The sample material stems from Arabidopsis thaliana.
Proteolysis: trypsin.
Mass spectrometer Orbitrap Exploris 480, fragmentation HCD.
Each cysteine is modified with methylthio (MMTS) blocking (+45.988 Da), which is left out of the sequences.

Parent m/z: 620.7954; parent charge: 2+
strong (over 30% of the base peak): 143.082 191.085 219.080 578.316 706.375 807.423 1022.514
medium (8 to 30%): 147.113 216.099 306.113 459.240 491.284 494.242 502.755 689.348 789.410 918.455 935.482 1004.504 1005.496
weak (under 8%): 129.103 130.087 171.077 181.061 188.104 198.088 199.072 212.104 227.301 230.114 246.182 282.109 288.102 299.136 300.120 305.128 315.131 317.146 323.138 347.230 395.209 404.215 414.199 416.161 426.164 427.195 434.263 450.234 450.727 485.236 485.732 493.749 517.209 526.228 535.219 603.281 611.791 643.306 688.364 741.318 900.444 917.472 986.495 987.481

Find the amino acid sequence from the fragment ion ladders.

The precursor, m/z 620.7954 with charge state 2+, has neutral mass 1239.576 Da.

Reading the y ions from the C-terminus, with water plus a proton (19.018) as the start:
y1 147.113: +128.095 = K
y2 246.182: +99.069 = V
y3 347.230: +101.048 = T
y4 434.263: +87.033 = S
y5 491.284: +57.021 = G
y6 578.316: +87.032 = S
y7 706.375: +128.059 = Q
y8 807.423: +101.048 = T
y9 935.482: +128.059 = Q
y10 1022.514: +87.032 = S
From the last y ion to the whole peptide (MH+): 218.07 = a gap that could be A + M(+15.99), or M + S

b ions in order from the N-terminus, measured from a proton (1.007):
b2 219.080: +218.073 = a gap that could be A + M(+15.99), or M + S
b3 306.113: +87.033 = S
b5 535.219: +229.106 = a gap that could be Q + T

Together the steps give [gap 218.073]SQTQSGSTVK, with each open stretch written as its mass.

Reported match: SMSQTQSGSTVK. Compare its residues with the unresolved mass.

Gap 218.073 -> SM (218.073)
Total: 1239.577 Da calculated, 1239.576 Da from the precursor.

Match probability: 0.99
Identified fragments:
* 129.10 = y1-H2O
* 130.09 = y1-NH3
* 147.11 = y1
* 188.10 = int(SQ-CO)
* 191.09 = a2
* 198.09 = int(SQ-H2O)
* 212.10 = int(QT-H2O)
* 216.10 = int(SQ)
* 219.08 = b2
* 230.11 = int(QT)
* 246.18 = y2
* 288.10 = b3-H2O
* 299.14 = int(SQT-H2O)
* 306.11 = b3
* 317.15 = int(SQT)
* 347.23 = y3
* 395.21 = y8-H2O 2+
* 404.22 = y8 2+
* 416.16 = b4-H2O
* 434.26 = y4
* 459.24 = y9-H2O 2+
* 491.28 = y5
* 502.76 = y10-H2O 2+
* 517.21 = b5-H2O
* 535.22 = b5
* 578.32 = y6
* 611.79 = prec-H2O 2+
* 688.36 = y7-H2O
* 689.35 = y7-NH3
* 706.38 = y7
* 789.41 = y8-H2O
* 807.42 = y8
* 917.47 = y9-H2O
* 918.46 = y9-NH3
* 935.48 = y9
* 1004.50 = y10-H2O
* 1005.50 = y10-NH3
* 1022.51 = y10